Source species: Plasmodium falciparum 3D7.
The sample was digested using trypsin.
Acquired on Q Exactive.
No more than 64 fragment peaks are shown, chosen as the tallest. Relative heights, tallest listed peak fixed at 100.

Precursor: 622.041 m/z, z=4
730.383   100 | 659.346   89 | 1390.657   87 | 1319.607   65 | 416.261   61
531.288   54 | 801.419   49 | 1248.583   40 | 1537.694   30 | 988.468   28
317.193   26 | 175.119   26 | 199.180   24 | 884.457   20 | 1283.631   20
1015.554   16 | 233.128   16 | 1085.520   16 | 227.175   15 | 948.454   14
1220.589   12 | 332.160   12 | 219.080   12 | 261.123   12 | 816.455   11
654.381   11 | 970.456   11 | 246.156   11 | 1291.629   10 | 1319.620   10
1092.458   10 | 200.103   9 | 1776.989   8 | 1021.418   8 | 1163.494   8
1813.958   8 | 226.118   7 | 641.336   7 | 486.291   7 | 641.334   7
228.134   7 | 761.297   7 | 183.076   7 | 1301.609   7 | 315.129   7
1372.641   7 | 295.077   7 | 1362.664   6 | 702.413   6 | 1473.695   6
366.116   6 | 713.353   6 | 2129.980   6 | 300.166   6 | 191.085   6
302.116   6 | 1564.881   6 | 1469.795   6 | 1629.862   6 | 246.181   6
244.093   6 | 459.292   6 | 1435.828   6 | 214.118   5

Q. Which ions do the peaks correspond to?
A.
- y1, 175.119
- internal AM(ox)-CO, 191.085
- internal AQ, 200.103
- internal AM(ox), 219.080
- internal PY-CO, 233.128
- internal QD, 244.093
- y2, 246.156
- internal PY, 261.123
- internal M(ox)M(ox), 295.077
- y3-NH3, 300.166
- internal AQD, 315.129
- y3, 317.193
- internal PYA, 332.160
- internal AM(ox)M(ox), 366.116
- y4, 416.261
- y5, 531.288
- y6-H2O, 641.336
- y6, 659.346
- y7-NH3, 713.353
- y7, 730.383
- y8, 801.419
- y9-CH4SO, 884.457
- y9, 948.454
- b9-H2O, 970.456
- b9, 988.468
- b10, 1085.520
- a11, 1220.589
- b11, 1248.583
- a12, 1291.629
- b12-H2O, 1301.609
- b12, 1319.620
- a13, 1362.664
- b13-H2O, 1372.641
- b13, 1390.657
- b14-CH4SO, 1473.695
- b14, 1537.694

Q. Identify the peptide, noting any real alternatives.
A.
1) VKADRDESSPYAAM(ox)M(ox)AAQDVAAR | 0.99